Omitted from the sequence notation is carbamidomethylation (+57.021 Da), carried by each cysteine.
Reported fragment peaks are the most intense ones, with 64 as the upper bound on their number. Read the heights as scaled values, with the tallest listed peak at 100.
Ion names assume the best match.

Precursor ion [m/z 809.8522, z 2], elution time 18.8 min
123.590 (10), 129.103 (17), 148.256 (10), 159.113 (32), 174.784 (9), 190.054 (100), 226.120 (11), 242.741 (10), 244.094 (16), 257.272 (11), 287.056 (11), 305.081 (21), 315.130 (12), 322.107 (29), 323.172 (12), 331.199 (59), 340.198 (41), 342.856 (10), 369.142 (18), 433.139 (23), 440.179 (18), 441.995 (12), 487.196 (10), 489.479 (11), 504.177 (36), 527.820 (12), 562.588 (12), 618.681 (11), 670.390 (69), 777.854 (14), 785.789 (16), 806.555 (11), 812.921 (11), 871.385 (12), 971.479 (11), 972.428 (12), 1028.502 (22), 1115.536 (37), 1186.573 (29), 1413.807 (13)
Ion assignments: 331.199 y3+ +PSK, 670.390 y6+ +PNK, 971.479 y9+ +GED, 1028.502 y10+ +G, 1115.536 y11+ +S, 1186.573 y12+ +A, 190.054 b1+ +[Acetyl]-M[Oxidation], 305.081 b2+ +D, 433.139 b3+ +Q, 504.177 b4+ +A, 129.103 y1-H2O+, 369.142 b3-CH4SO+, 440.179 b4-CH4SO+, 777.854 parent-CH4SO++, 244.094 internal DQ, 315.130 internal DQA, 340.198 internal PNK
Putative peptide: [Acetyl]-M[Oxidation]DQASGGEDPNKPSK
Match confidence: 99%
Alternative assignments: -
Formula: C64H103N19O28S | Calculated mass: 1617.6941 Da | Share of listed intensity explained: 65% | Bond coverage: 8 of 14 | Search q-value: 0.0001 | Protein: Diaphanous related formin 2 (DIAPH2, A0A671XBV4) | Position in protein: 1-15 | Order not fixed by the main ion series: G7-D9, P10-K12, P13-K15

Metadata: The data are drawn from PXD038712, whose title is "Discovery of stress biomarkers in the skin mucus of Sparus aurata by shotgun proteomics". The sample is from Sparus aurata. Sample details: material: skin mucus; treatment: hypoxia. The protein sample was treated with trypsin for digestion. Acquisition instrument: Q Exactive.